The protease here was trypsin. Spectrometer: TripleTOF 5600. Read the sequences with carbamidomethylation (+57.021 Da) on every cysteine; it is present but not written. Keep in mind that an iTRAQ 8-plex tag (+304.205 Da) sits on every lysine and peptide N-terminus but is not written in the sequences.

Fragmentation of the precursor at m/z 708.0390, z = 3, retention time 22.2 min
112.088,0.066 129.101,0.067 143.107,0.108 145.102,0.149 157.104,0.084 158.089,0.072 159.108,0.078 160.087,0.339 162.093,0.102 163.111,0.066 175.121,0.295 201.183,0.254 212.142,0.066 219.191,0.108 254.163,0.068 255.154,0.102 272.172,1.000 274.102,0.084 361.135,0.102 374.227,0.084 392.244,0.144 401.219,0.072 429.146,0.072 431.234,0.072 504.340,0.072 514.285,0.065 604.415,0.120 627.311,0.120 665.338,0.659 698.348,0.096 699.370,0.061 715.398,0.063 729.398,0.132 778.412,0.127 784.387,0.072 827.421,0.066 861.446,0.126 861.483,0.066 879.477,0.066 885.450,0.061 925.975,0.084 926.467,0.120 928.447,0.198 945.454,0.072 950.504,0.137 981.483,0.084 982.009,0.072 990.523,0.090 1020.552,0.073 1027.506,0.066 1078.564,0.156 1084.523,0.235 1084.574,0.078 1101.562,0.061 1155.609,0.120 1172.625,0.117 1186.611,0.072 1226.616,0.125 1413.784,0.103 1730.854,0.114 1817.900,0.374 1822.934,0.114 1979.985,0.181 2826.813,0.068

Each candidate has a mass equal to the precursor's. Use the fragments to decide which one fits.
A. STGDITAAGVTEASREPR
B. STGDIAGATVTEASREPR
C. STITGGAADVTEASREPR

It is A, STGDITAAGVTEASREPR. The number of matched b and y ions is 16 for A, 12 for B and 9 for C.

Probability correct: 99%
Assignments: y2 272.17; b4 665.34; y1 175.12; y10-NH3 1084.52; y8-NH3 928.45; b9 1078.56; b1 392.24; b7 950.50; y14++ 729.40; b5 778.41; b15++ 861.45; y12-NH3 1226.62; y5-NH3 627.31; y11 1172.63; y17 1730.85; y6-NH3 698.35; b16++ 925.98; internal TGD 274.10; y3 401.22; y2-H2O 254.16; Imm-R-NH3 112.09; b6 879.48; y9-NH3 1027.51; y6 715.40; y10 1101.56